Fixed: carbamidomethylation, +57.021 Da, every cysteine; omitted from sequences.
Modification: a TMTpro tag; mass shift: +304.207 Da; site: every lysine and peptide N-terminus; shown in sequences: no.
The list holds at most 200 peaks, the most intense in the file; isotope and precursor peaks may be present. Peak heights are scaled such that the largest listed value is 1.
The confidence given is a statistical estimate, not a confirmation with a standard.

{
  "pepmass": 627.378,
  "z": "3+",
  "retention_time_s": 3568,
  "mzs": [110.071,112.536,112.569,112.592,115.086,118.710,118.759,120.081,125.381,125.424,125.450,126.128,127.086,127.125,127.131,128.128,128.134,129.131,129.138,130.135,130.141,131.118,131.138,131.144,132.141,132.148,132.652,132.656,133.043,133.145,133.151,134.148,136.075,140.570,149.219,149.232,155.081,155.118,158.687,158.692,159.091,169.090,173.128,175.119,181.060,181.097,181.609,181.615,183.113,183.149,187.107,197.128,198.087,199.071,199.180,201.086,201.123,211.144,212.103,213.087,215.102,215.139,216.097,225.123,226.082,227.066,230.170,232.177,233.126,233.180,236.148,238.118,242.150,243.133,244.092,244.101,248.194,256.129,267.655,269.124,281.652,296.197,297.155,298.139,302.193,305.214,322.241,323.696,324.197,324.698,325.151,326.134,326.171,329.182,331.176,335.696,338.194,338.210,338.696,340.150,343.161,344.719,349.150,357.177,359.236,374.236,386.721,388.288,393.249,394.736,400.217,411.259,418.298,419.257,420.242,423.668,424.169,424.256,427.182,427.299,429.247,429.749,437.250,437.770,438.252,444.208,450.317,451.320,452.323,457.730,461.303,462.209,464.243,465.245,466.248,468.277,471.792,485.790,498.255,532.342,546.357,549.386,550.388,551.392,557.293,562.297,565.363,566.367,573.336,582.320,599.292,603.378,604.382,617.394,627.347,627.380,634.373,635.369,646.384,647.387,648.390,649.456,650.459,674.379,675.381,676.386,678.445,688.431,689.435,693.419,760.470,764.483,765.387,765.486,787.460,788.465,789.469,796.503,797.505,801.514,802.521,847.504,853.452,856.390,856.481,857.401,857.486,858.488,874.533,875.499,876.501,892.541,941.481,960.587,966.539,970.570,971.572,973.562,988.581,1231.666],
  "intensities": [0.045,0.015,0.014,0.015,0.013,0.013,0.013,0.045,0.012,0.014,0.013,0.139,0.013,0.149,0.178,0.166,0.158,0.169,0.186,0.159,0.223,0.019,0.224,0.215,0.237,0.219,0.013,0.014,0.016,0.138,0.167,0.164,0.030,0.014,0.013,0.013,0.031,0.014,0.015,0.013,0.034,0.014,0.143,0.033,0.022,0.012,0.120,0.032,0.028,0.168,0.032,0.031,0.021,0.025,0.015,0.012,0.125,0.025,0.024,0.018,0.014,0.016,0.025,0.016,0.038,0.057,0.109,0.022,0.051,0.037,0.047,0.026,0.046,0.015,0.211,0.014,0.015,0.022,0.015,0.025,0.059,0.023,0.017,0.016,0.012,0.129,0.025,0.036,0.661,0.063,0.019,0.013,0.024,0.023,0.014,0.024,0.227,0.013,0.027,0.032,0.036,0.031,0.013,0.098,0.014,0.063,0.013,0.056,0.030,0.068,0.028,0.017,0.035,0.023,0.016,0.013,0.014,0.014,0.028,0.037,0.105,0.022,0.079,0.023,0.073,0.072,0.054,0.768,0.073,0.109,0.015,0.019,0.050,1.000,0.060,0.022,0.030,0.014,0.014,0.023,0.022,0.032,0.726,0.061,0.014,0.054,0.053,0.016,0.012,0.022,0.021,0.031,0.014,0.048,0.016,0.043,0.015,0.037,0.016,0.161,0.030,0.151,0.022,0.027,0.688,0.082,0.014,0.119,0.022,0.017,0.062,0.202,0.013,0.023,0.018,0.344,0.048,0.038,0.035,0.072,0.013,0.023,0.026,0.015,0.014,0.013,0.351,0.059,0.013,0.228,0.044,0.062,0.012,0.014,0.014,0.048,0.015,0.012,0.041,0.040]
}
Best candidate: CPILSLQDVVK (almost certain)
Chemical formula: C72[13C]14H148N16[15N]4O23S | Calculated mass: 1879.1098 Da | From protein: Nucleolar protein 14 (NOP14, P78316) | Position in protein: 580-590 | Organism: Homo sapiens | Order not fixed by the main ion series: none
Ions assigned: reporter ion at 126.128; reporter ion at 127.125; reporter ion at 127.131; reporter ion at 128.128; reporter ion at 128.134; reporter ion at 129.131; reporter ion at 129.138; reporter ion at 130.135; reporter ion at 130.141; reporter ion at 131.138; reporter ion at 131.144; reporter ion at 132.141; reporter ion at 132.148; Imm-C(cam) at 133.043; reporter ion at 133.145; reporter ion at 133.151; reporter ion at 134.148; internal LS-CO at 173.128; internal LS-H2O at 183.113; internal PI-CO at 183.149; internal DV-CO at 187.107; internal LS at 201.123; internal PI at 211.144; internal DV at 215.102; internal QD-CO at 216.097; internal LQ at 242.150; internal QD at 244.092; cleaved tag at 305.214; internal SLQ at 329.182; internal QDV at 343.161; internal LQD at 357.177; y4-NH3 2+ at 374.236; internal PILS at 411.259; a1 at 437.250; y5-H2O 2+ at 437.770; internal SLQD at 444.208; y1 at 451.320; y1 13C at 452.323; b1 at 465.245; b1 13C at 466.248; y2 at 550.388; y2 13C at 551.392; b2 at 562.297; y8 2+ at 603.378; p 3+ at 627.380; a3 at 647.387; a3 13C at 648.390; y3 at 649.456; y3 13C at 650.459; b3 at 675.381; b3 13C at 676.386; a4 at 760.470; y4 at 764.483; y4 13C at 765.486; b4 at 788.465; b4 13C at 789.469; a5 at 847.504; b5-H2O at 857.486; b5-H2O 13C at 858.488; y5-H2O at 874.533; b5 at 875.499; b5 13C at 876.501; y5 at 892.541; a6 at 960.587; b6-H2O at 970.570; b6-H2O 13C at 971.572; b6 at 988.581; b8 at 1231.666

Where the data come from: Species: Homo sapiens. The sample: material: Merkel cell carcinoma cells. The proteins were cleaved with trypsin. Instrument and fragmentation method: Orbitrap Eclipse, HCD.